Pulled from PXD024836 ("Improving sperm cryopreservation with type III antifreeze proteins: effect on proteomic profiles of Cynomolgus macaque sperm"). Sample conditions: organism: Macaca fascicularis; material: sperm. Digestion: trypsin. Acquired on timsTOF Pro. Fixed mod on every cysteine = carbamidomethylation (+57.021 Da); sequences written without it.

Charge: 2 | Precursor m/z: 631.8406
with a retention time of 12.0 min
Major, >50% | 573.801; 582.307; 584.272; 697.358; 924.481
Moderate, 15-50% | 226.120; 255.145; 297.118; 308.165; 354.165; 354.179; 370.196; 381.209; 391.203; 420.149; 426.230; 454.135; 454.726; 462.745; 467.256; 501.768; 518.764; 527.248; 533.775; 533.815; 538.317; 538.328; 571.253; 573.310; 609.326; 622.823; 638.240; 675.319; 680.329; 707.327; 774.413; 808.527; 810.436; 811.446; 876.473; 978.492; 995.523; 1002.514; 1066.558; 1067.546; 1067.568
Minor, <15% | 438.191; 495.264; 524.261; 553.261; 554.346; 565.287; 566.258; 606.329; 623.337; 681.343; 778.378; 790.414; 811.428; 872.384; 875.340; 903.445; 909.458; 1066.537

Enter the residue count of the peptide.
A total of 12 residues.

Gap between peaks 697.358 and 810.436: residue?
Observed difference: 113.078. Matching residue: leucine or isoleucine (L/I). Residue mass: 113.084.

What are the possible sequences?
VPAANILGHENK
How sure: 99%

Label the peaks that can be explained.
y(4): 527.25
y(5): 584.27
y(6): 697.36
y(7): 810.44
y(8): 924.48
y(8)^2: 462.75
y(9): 995.52
y(10): 1066.56
y(10)^2: 533.78
y(11)^2: 582.31
b(10): 1002.51
b(10)^2: 501.77
y(5)-18: 566.26
y(6)-17: 680.33
y(9)-17: 978.49
y(11)-18^2: 573.31
y(11)-17^2: 573.80
parent-17^2: 623.34
int(PAANI): 467.26
y(10) iso1: 1067.57

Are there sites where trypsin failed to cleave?
It has none.

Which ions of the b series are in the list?
b10.